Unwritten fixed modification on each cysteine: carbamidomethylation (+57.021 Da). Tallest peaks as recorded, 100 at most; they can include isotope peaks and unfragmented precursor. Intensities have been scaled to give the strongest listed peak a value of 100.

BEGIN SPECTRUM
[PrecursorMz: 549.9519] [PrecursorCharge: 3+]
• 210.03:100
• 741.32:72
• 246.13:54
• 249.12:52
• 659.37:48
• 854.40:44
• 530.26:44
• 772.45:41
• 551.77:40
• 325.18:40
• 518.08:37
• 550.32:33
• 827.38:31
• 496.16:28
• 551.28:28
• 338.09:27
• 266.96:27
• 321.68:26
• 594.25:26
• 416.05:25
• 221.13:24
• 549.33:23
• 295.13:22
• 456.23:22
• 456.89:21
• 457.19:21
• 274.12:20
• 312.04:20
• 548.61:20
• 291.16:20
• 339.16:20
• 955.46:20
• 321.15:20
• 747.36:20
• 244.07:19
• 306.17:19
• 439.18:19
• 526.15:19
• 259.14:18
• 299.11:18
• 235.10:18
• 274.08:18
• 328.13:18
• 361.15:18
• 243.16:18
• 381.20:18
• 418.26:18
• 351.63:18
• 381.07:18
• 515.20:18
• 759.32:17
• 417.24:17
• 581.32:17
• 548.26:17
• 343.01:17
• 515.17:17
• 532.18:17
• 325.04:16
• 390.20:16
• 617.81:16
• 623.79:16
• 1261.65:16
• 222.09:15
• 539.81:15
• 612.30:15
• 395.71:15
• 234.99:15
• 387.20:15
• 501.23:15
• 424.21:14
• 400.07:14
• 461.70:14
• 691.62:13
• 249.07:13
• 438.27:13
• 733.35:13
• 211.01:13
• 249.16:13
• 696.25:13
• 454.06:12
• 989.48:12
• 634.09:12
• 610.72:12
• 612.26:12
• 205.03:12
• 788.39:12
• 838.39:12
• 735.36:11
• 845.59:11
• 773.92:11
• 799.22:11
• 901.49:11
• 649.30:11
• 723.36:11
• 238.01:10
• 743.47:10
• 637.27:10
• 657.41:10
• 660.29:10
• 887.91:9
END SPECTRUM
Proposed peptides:
1. SWLSCIELLEIER | 90%
Modifications: only the fixed ones | Elemental formula: C73H118N18O23S | Error: +0.0 ppm | Intensity explained: 14% | Backbone bonds with an ion: 5 of 12 | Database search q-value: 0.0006 | Precursor neutral mass: 1646.834 Da
Ions assigned: 246.13 = a2, 274.12 = b2, 321.68 = y5-NH3 2+, 387.20 = b3, 456.23 = b4-H2O, 659.37 = y5, 747.36 = b6, 772.45 = y6, 901.49 = y7, 989.48 = b8, 1261.65 = y10

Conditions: The origin of the sample is Saccharomyces cerevisiae. Sample details: material: mitochondria. Digest: trypsin. Acquired on impact II. The peak lists were processed by MaxQuant, which moves fragments of known charge to their 1+ m/z.